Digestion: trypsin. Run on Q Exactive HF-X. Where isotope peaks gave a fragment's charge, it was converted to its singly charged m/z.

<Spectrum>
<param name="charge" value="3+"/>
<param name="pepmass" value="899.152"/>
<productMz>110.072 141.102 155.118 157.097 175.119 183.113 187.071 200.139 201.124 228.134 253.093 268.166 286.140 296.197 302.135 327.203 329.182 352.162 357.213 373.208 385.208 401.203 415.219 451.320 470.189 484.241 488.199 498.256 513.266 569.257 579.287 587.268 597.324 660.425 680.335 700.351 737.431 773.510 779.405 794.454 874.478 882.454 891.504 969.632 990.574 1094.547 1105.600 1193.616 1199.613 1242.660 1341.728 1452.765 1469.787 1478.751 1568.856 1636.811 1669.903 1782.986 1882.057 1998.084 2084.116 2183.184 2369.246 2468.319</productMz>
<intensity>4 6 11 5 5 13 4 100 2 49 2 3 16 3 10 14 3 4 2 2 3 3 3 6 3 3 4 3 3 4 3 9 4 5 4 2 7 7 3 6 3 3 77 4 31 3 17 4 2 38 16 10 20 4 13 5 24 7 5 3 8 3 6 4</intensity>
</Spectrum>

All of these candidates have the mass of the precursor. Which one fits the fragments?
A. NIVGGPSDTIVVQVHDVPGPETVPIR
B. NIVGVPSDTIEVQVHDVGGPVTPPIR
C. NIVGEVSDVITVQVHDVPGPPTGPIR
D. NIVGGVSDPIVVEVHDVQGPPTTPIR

(C)

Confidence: confident
Annotated peaks: 200.139 a2, 891.504 y9, 228.134 b2, 1242.660 y12, 990.574 y10, 1669.903 y16, 1469.787 y14, 1105.600 y11, 1341.728 y13, 286.140 int(VGE), 327.203 b3, 183.113 int(TV-H2O), 1568.856 y15, 302.135 int(VSD), 1452.765 y14-NH3, 2084.116 y20, 737.431 y7, 1782.986 y17, 2369.246 y23, 794.454 y8, 157.097 int(VG), 175.119 y1, 1882.057 y18, 187.071 int(GE), 110.072 imm(H), 2468.319 y24, 352.162 int(VHD), 874.478 y9-NH3, 385.208 int(VGEV), 2183.184 y21, 401.203 int(VSDV), 513.266 b5, 415.219 int(SDVI), 329.182 int(TVQ), 268.166 int(GPI), 201.124 int(TV), 253.093 int(HD)